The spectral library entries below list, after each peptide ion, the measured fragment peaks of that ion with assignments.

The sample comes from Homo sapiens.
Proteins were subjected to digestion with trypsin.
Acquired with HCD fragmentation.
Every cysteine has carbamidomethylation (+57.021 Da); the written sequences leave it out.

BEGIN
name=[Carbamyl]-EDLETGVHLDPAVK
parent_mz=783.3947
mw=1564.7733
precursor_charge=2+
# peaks
129.1023,18.12 "y1-H2O"; 130.0862,18.82 "y1-NH3"; 141.1022,4.42 "int PA-CO"
145.0608,9.20 "a1"; 147.1129,31.84 "y1"; 169.0973,20.68 "int PA"
173.0559,28.03 "b1"; 191.0815,5.58; 201.1235,9.22 "int DL-CO"
204.1342,5.54; 226.1186,16.80; 228.1706,6.46 "y2-H2O"
229.1190,4.36 "int DL"; 243.1340,7.70 "int LE"; 245.0768,12.68
246.1811,27.78 "y2"; 251.1506,6.69 "int HL"; 268.1660,15.36 "int PAV"
284.1246,4.87 "int DPA"; 288.0828,56.79 "b2"; 297.1558,4.39
317.2189,7.24 "y3"; 348.1671,8.38; 358.1617,6.28 "int DLE"
360.2002,7.59; 366.1773,36.91 "int HLD"; 373.1721,18.96 "a3"
390.2240,7.31 "y7²⁺"; 392.1437,10.99; 395.2052,5.41 "int TGVH"
401.1665,27.88 "b3"; 414.2711,100.00 "y4"; 435.1501,9.12
522.2662,15.97; 529.2990,11.76 "y5"; 530.2101,9.15 "b4"
534.2700,5.73; 623.3136,24.67; 633.3394,6.05
642.3837,11.31 "y6"; 654.3398,4.35; 662.8494,4.40
670.2711,7.80 "b6-H2O"; 683.4196,15.41; 719.3851,8.73
734.3494,5.86; 740.3342,4.79; 752.3593,11.87
779.4420,22.25 "y7"; 791.4098,4.24; 865.4437,6.88
899.4955,14.62; 924.4059,10.46 "b8"; 935.5262,10.55 "y9"
936.5422,8.16; 980.4792,5.07; 1028.5377,9.17
1036.5789,21.89 "y10"; 1099.5750,14.72; 1110.5300,4.83
1152.5159,12.30 "b10"; 1165.6283,9.07 "y11"; 1320.6304,5.70
1324.7061,4.92
END
Probability: 0.99

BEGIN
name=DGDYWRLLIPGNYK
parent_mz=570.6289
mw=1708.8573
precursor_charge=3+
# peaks
101.0716,3.22; 102.0556,5.19; 104.0535,3.47
110.0721,6.04; 120.0813,22.55; 129.1030,18.71 "y1-H2O"
130.0655,3.40; 130.0866,12.76 "y1-NH3"; 136.0762,37.30 "Imm-Y"
143.1185,7.28; 145.0611,11.27 "a2"; 147.1134,15.76 "y1"
155.0820,3.32 "int PG"; 159.0770,7.89; 159.0923,5.89 "Imm-W"
171.1135,5.16; 173.0559,11.52 "b2"; 173.1291,5.58
185.1653,5.46; 198.0880,3.37; 201.1236,15.41
216.0988,3.27; 229.1192,7.63; 247.1103,14.65
251.1032,7.38; 262.1410,3.15; 269.1255,20.89 "int PGN"
288.0836,12.82 "b3"; 289.6508,26.83 "y5²⁺"; 310.1761,7.87 "y2"
322.9162,3.39; 397.1667,6.37 "b6²⁺"; 404.1953,11.25
415.1607,5.36; 432.1898,9.17 "int PGNY"; 450.1995,6.64
453.7084,5.26 "b7²⁺"; 474.8718,10.17; 481.2424,11.01 "y4"
491.8752,5.55; 492.8826,35.28; 494.8450,7.18
496.2567,17.63; 533.8867,49.71; 549.8307,3.19
551.8970,71.48; 560.2792,8.58; 561.2695,5.92 "y5-NH3"
565.9144,3.31; 578.2949,100.00 "y5"; 603.6098,7.87
630.3704,15.38 "y10²⁺"; 691.3831,9.78 "y6"; 711.9007,12.01 "y11²⁺"
769.4039,6.11; 790.8589,5.87; 791.3717,5.88
793.3276,11.55 "b6"; 879.4251,3.40; 904.9050,5.78
906.4149,22.02 "b7"; 960.5320,5.50; 991.4987,7.57 "a8"
1019.4957,25.95 "b8"
END
Probability: 0.99

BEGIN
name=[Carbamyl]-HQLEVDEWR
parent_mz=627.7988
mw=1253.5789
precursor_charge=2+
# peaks
120.0806,21.85; 127.0865,17.11; 129.1023,36.62
130.0862,12.63; 136.0756,15.69; 143.1179,14.77
147.1131,18.47; 153.0772,48.90 "a1"; 155.0928,31.08
158.0923,19.17 "y1-NH3"; 159.0918,24.91 "Imm-W"; 173.1288,12.72
175.1190,60.84 "y1"; 181.0720,49.66 "b1"; 185.1651,12.10
198.1243,15.10; 201.0693,28.71; 204.1344,30.03
213.1596,36.69; 214.1186,16.15; 226.1185,40.80
229.0643,21.53; 244.1656,36.82; 246.0908,23.28
249.0981,21.97; 266.1247,38.72; 284.1248,15.31
285.1564,11.94; 292.1042,65.23 "b2-NH3"; 293.0891,17.50
309.1303,26.76 "b2"; 313.1498,16.58; 315.1673,15.16
332.1929,19.09; 344.1716,28.00 "y2-NH3"; 354.1667,11.94
360.1667,59.47; 361.1983,100.00 "y2"; 377.1929,42.72
378.1776,20.69; 405.1887,16.87 "b3-NH3"; 479.2609,30.13
490.2409,60.35 "y3"; 505.2592,15.32; 528.7603,12.55 "y8-H2O²⁺"
562.3209,12.10; 588.7735,20.42; 605.2664,22.11 "y4"
614.3536,11.81; 697.3674,12.92; 704.3362,56.88 "y5"
728.3924,17.20; 784.3990,53.76; 815.3666,20.31 "y6-H2O"
833.3788,92.72 "y6"; 843.3627,19.30; 895.4276,19.43
912.4547,12.94; 913.5181,14.39; 946.4626,92.33 "y7"
1009.5114,27.76; 1056.5260,12.02; 1057.4994,28.08 "y8-NH3"
1074.5211,59.18 "y8"
END
Probability: 0.99